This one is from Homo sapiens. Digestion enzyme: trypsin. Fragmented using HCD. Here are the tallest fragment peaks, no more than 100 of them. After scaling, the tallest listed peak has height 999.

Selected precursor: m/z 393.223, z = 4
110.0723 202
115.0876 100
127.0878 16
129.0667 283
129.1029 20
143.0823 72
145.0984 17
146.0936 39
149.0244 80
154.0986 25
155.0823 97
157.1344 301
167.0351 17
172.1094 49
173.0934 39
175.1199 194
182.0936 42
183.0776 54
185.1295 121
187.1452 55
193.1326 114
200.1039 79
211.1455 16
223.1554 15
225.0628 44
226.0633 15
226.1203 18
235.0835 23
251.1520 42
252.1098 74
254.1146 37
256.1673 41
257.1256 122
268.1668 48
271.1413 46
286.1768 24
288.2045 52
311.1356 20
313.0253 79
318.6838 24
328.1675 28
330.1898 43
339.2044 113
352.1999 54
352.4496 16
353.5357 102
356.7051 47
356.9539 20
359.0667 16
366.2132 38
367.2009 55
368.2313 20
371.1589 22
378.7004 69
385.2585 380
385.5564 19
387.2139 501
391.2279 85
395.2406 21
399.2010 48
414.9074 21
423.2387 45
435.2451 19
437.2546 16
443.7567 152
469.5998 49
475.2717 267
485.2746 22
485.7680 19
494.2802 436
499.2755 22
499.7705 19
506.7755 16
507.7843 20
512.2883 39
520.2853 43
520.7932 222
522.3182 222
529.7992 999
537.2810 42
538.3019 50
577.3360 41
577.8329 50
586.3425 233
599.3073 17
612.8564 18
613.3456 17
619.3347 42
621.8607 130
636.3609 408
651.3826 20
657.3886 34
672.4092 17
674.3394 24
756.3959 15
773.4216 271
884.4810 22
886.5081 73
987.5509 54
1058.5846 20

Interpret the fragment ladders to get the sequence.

The neutral mass of the precursor (m/z 393.223, 4+) is 1568.863 Da.

y ions in order from the C-terminus, measured from water plus a proton (19.018):
y1 175.1199: +156.1021 = R
y2 288.2045: +113.0846 = L/I
y3 385.2585: +97.0540 = P
y4 522.3182: +137.0597 = H
y5 636.3609: +114.0427 = N
y6 773.4216: +137.0607 = H
y7 886.5081: +113.0865 = L/I
y8 987.5509: +101.0428 = T
y9 1058.5846: +71.0337 = A
The whole peptide (MH+) lies 511.29 above the last y ion, matching residues not identified by this step

The b ions, taken from the N-terminus, build up from a proton (1.007):
b? 129.0667: +128.0594 = a gap consistent with Q, or A + G
b? 257.1256: +128.0589 = Q
b? 399.2010: +142.0754 = maybe A + A
b? 512.2883: +113.0873 = L/I

What the steps support is [gap 128.0594]Q[gap 142.0754]LATLHNHPLR; they leave the rest open. Any L could be I.

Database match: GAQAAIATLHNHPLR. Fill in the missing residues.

128.0594 = GA (calculated 128.059)
142.0754 = AA (calculated 142.074)
Its calculated mass is 1568.854 Da, and the precursor gives 1568.863.

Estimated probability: 99%
Ion assignments: y1+ at 175.1199, y2+ at 288.2045, y3+ at 385.2585, y3++ at 193.1326, y4+ at 522.3182, y5+ at 636.3609, y5++ at 318.6838, y6+ at 773.4216, y6++ at 387.2139, y7+ at 886.5081, y7++ at 443.7567, y8+ at 987.5509, y8++ at 494.2802, y9+ at 1058.5846, y9++ at 529.7992, y9+++ at 353.5357, y10++ at 586.3425, y10+++ at 391.2279, y11++ at 621.8607, y11+++ at 414.9074, b2+ at 129.0667, b3+ at 257.1256, b5+ at 399.2010, b6+ at 512.2883, y3-NH3+ at 368.2313, y5-NH3+ at 619.3347, y6-NH3+ at 756.3959, y6-NH3++ at 378.7004, y7-NH3++ at 435.2451, y8-H2O++ at 485.2746, y8-NH3++ at 485.7680, y9-H2O++ at 520.7932, y10-H2O++ at 577.3360, y10-NH3++ at 577.8329, y11-H2O++ at 612.8564, y11-NH3++ at 613.3456, b4-NH3+ at 311.1356, int AA-CO at 115.0876, int AA at 143.0823, int AT-CO at 145.0984, int AT-H2O at 155.0823, int AI-CO at 157.1344, int AQ-CO at 172.1094, int AT at 173.0934, int AI at 185.1295, int AQ at 200.1039, int PL at 211.1455, int LH-CO at 223.1554, int LH at 251.1520, int HN at 252.1098, int AAI at 256.1673, int IAT-H2O at 268.1668, int AQA at 271.1413, int IAT at 286.1768, int TLH at 352.1999, int ATLH at 423.2387, imm(H) at 110.0723